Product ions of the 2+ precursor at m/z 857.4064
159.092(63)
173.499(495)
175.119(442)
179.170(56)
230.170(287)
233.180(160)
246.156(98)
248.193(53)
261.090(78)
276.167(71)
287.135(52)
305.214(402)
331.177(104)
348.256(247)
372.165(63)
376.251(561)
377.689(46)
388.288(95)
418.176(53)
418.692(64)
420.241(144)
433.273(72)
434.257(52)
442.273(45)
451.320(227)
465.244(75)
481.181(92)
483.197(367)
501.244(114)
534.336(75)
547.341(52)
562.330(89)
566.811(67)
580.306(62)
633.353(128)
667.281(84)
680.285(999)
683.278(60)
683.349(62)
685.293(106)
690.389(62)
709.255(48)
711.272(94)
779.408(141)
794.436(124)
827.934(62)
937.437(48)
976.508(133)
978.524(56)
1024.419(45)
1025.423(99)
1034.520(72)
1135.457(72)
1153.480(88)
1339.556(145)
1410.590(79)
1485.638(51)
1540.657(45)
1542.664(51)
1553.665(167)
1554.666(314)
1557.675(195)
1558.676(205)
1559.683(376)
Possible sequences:
- [+304.2071]-AWQGTADGGMMER (90%)
PTMs: a TMTpro tag on the N-terminus
Mass error: +2.8 ppm
Share of listed intensity explained: 36%
Backbone bonds with an ion: 5 of 12
Source protein: Scaffold attachment factor B1 (Safb, O88453)
Location: 856-868
Species: Rattus norvegicus
Observed mass: 1712.798 Da
Order taken from the database: G4-D7, G8-E12
Fragment assignments:
175.12,y1+ +R
680.29,y6+
1024.42,y10+
376.25,b1+ +[+304.2071]-A
562.33,b2+ +W
690.39,b3+ +Q
1034.52,b7+
287.14,y2-NH3+
418.18,y3-NH3+
1135.46,y11-NH3+
348.26,a1+
534.34,a2+
372.17,internal-WQG
159.09,imm(W)
305.21,intact tag

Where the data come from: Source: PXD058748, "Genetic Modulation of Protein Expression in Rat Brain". Source organism: Rattus norvegicus. Protein cleavage by trypsin. Fragmentation was carried out by HCD, with Orbitrap Fusion as the instrument.